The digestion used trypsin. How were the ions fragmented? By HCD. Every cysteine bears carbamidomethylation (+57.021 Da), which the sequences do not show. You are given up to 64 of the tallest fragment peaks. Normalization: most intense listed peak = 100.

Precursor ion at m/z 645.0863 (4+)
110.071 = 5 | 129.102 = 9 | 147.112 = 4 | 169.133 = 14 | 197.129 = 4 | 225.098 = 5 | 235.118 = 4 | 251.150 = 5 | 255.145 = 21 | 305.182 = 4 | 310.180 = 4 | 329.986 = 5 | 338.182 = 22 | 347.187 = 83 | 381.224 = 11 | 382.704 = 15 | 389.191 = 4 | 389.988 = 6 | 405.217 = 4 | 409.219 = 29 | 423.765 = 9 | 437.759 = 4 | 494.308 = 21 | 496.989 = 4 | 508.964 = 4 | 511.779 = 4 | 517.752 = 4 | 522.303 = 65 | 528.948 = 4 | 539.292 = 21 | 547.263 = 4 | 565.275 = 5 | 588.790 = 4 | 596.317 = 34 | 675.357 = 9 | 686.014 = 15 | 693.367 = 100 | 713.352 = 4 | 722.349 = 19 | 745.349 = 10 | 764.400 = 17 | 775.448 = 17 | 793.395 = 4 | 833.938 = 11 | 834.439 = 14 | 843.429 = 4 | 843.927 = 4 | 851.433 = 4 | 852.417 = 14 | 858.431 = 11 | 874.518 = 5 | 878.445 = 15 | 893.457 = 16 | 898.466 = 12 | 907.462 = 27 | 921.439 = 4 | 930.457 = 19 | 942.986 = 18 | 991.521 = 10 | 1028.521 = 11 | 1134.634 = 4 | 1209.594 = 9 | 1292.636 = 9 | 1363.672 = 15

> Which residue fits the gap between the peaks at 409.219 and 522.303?
gap=113.084; residue=leucine or isoleucine (L/I); residue mass=113.084

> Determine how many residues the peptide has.
It has 25 residues.

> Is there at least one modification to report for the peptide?
Yes. On the peptide: oxidation on M10.

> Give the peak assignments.
y7 693.367 | y7++ 347.187 | b5 522.303 | y6 596.317 | b4 409.219 | b17++ 907.462 | y7-H2O++ 338.182 | a5 494.308 | y5 539.292 | y14++ 722.349 | y18++ 930.457 | b18++ 942.986 | y8 764.400 | b8 775.448 | y9 893.457 | y20+++ 686.014 | y8++ 382.704 | y16++ 852.417 | b16-NH3++ 834.439 | int. PV-CO 169.133 | b17-H2O++ 898.466 | y20++ 1028.521 | a4 381.224 | b16-H2O++ 833.938 | b19++ 991.521 | y1-H2O 129.102 | y12 1209.594 | y7-H2O 675.357 | immonium H 110.071 | int. SH 225.098 | b9 874.518 | int. HL 251.150 | int. PH 235.118 | b9++ 437.759 | int. PV 197.129 | y3 305.182 | b11 1134.634 | int. PGPH 389.191 | y1 147.112 | b6++ 310.180 | y14-H2O++ 713.352 | int. PGPHSA 547.263 | y18-H2O++ 921.439

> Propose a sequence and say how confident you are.
LASHLPVGVM[Oxidation]LPHNTTEAPGPHSAK 99%

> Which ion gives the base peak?
m/z 693.367: y7, the last 7 residues (PGPHSAK), charge 1+.

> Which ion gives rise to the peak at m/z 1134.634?
The peak at m/z 1134.634 is b11: the first 11 residues (LASHLPVGVML), charge 1+.

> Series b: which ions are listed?
b4, b5, b6, b8, b9, b11, b17, b18 and b19.